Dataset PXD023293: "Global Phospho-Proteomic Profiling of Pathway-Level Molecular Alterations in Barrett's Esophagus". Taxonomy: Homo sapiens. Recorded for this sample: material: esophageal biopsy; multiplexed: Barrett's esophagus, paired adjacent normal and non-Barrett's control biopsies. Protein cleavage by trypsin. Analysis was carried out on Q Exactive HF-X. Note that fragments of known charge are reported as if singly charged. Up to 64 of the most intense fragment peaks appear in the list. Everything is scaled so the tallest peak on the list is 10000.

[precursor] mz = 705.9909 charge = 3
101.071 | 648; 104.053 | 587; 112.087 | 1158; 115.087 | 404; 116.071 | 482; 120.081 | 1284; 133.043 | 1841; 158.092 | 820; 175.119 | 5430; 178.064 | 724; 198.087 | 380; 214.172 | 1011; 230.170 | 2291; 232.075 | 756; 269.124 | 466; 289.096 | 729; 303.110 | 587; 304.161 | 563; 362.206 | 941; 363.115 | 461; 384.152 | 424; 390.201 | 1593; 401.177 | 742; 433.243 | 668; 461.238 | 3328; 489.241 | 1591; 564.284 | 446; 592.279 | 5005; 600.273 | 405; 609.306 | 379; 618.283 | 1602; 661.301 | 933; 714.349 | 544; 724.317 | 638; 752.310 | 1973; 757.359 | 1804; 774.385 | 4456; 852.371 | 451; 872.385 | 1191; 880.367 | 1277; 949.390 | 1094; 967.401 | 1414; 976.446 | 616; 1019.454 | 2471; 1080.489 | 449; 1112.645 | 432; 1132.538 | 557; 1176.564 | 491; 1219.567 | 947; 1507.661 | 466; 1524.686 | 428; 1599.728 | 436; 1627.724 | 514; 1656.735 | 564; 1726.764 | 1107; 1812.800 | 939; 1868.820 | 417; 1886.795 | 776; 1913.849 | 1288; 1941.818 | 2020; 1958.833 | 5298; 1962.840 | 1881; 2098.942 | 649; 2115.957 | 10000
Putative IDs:
- [TMT6plex]-C[Carbamidomethyl]AMC[Carbamidomethyl]QSIFDREANER: high
Modified residues: a TMT 6/10/11-plex tag on the N-terminus, carbamidomethylation on C1 and carbamidomethylation on C4 | Formula: C82[13C]4H139N26[15N]O29S3 | Matched intensity: 75% | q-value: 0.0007
Fragment ions:
m/z 2115.957: precursor
m/z 175.119: y1
m/z 592.279: b3
m/z 774.385: y6
m/z 461.238: b2
m/z 1019.454: y8-NH3
m/z 230.170: cleaved tag
m/z 752.310: b4
m/z 133.043: immonium C(cam)
m/z 757.359: y6-NH3
m/z 618.283: y5
m/z 390.201: b1
m/z 489.241: y4
m/z 967.401: b6
m/z 120.081: immonium F
m/z 880.367: b5
m/z 872.385: y7-NH3
m/z 112.087: immonium R-NH3
m/z 1726.764: y14
m/z 949.390: b6-H2O
m/z 1219.567: y10-NH3
m/z 362.206: a1
m/z 1812.800: b13
m/z 158.092: y1-NH3
m/z 401.177: y3-NH3
m/z 289.096: C[Carbamidomethyl]Q internal
m/z 433.243: a2
m/z 101.071: immonium Q
m/z 724.317: a4
m/z 104.053: immonium M
m/z 304.161: y2
m/z 1132.538: y9-NH3
m/z 1627.724: b11
m/z 1507.661: y12-NH3
m/z 363.115: AMC[Carbamidomethyl] internal
m/z 852.371: a5
m/z 1080.489: b7
m/z 564.284: a3
m/z 1599.728: a11
m/z 1524.686: y12
m/z 600.273: y5-H2O